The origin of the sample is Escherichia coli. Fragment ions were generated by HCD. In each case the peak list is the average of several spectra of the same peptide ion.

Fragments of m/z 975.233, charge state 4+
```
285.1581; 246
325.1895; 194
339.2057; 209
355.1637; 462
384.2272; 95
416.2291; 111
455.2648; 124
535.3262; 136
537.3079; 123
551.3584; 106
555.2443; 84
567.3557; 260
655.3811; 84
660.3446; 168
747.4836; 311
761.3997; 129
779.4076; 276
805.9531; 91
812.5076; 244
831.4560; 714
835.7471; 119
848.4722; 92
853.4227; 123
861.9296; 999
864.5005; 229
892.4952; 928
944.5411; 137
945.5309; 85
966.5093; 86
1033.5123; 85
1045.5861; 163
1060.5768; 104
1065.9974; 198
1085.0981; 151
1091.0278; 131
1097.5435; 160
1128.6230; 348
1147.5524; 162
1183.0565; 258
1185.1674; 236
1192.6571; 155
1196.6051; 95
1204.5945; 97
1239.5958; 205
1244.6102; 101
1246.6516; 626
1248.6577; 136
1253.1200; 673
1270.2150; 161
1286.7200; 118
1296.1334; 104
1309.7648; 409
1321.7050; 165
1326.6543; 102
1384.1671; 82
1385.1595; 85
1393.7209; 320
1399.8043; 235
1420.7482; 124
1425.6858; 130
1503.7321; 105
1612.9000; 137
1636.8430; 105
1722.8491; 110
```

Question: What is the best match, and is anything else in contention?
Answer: SRFSLSTLPAADFPNLDDWQSEVEFTLPQATMKR
Confidence: 99%

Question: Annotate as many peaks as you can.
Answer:
325.1895: int(PNL)
339.2057: int(LPQ)
355.1637: int(PAAD)
416.2291: y7++
555.2443: int(PNLDD)
660.3446: b6-H2O
761.3997: b7-H2O
779.4076: b7
831.4560: y7
835.7471: y21+++
864.5005: a8
892.4952: b8
944.5411: y8
945.5309: y8 M+1
1033.5123: y17++
1045.5861: y9
1060.5768: b10
1091.0278: y18++
1147.5524: y19++
1192.6571: y10
1204.5945: y20++
1239.5958: b22++
1244.6102: y21-NH3++
1246.6516: b12
1253.1200: y21++
1321.7050: y11
1326.6543: y22++
1384.1671: y23++
1393.7209: b13
1503.7321: y26++
1636.8430: y14

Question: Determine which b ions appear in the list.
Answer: b7, b8, b10, b12, b13 and b22.